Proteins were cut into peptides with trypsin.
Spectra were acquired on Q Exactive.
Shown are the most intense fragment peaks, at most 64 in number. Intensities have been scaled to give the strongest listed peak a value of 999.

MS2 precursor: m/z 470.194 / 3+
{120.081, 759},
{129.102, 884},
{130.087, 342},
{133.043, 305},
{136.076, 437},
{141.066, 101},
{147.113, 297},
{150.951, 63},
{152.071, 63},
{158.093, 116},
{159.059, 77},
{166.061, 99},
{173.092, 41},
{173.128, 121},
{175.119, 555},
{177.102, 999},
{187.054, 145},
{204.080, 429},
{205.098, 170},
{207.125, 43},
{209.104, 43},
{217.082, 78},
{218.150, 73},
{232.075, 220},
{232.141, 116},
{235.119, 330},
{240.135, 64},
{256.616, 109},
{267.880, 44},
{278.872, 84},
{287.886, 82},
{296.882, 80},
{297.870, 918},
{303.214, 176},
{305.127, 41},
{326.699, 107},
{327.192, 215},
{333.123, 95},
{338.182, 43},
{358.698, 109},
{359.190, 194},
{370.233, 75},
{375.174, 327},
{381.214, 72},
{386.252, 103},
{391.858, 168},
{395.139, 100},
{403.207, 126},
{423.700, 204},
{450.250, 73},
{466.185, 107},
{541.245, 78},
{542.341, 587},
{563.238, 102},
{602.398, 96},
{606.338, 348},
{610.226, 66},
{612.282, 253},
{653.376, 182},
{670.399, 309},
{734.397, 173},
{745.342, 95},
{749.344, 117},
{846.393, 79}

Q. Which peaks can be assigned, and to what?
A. y1 (147.113) | y2 (218.150) | y3 (381.214) | y4 (541.245) | y5 (612.282) | y6 (749.344) | y6(2+) (375.174) | y7 (846.393) | y7(2+) (423.700) | b2 (232.075) | b3 (333.123) | y1-H2O (129.102) | y1-NH3 (130.087) | a1 (133.043) | a2 (204.080) | a3 (305.127) | AC[Carbamidomethyl]Y internal (395.139) | PHAC[Carbamidomethyl] internal (466.185) | Imm-Y (136.076)

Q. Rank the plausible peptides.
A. C[Carbamidomethyl]ATDDPHAC[Carbamidomethyl]YAK (near certain, 99%)